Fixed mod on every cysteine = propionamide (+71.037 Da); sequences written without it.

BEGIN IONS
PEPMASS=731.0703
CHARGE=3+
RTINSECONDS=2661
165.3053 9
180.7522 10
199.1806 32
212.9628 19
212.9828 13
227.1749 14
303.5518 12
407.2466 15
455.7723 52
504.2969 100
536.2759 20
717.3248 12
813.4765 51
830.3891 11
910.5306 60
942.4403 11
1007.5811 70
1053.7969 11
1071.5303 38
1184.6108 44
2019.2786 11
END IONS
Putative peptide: LLQEESNKELPPPVQTQIK
How sure: highly likely
Modifications: none
Chemical formula: C97H163N25O32
Monoisotopic mass: 2190.1896 Da
Error: -0.2 ppm
Bond coverage: 5 of 18
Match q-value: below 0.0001
Organism: Bos taurus
Measured neutral mass: 2190.189 Da
Ions assigned: a2 (199.18), b2 (227.17), y7++ (407.25), y8++ (455.77), y9++ (504.30), b9++ (536.28), y7 (813.48), y8 (910.53), y9 (1007.58), b9 (1071.53), b10 (1184.61)

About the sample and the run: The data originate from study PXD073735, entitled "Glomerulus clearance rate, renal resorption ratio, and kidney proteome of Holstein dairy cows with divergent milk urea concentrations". Species of origin: Bos taurus. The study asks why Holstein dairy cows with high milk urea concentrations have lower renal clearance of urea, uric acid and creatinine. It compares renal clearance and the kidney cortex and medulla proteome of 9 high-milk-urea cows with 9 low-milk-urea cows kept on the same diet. Recorded for this sample: strain: German Holstein; material: kidney cortex and medulla; medium: total mixed ration, 15% crude protein. The proteins underwent trypsin digestion. Instrument | Q Exactive HF.